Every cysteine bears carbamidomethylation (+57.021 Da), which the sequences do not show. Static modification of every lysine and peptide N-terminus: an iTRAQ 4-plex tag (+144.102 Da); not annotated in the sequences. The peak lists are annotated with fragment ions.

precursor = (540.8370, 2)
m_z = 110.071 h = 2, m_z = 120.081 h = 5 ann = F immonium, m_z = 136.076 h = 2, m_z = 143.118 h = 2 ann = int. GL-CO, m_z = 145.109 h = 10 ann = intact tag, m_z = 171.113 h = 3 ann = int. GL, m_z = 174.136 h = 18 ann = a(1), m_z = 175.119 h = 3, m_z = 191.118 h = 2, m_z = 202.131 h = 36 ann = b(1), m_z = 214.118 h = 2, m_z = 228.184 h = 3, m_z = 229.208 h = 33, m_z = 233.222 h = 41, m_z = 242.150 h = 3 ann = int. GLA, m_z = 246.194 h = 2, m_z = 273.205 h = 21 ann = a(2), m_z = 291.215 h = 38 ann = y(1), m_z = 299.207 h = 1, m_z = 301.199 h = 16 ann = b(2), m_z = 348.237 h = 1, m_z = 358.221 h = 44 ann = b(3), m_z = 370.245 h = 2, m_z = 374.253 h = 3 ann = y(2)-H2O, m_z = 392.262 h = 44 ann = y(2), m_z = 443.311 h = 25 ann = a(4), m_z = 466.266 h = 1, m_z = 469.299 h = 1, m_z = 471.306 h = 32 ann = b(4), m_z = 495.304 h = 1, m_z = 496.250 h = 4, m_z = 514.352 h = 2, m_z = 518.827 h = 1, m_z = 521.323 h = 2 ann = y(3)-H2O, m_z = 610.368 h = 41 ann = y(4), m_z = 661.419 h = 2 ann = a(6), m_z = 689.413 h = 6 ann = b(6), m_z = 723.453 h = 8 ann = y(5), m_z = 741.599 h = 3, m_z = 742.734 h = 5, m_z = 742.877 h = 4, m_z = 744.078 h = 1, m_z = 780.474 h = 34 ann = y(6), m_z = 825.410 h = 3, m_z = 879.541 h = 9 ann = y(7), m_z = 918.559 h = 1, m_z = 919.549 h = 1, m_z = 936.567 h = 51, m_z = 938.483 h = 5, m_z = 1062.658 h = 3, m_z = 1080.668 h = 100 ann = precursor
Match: GVGLAFTK
Certainty: 0.99
Molecular formula: C45[13C]6H85N11[15N]2O12
Calculated mass: 1079.6583 Da
Precursor mass error: +1.1 ppm
Matched intensity: 73%
Precursor neutral mass: 1079.659 Da
Residues the ladder does not order: A5-F6

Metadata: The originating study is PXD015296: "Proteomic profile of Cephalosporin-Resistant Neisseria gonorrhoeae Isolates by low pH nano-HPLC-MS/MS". Origin (species): Neisseria gonorrhoeae. For digestion, trypsin was used. The measurements were made on Q Exactive.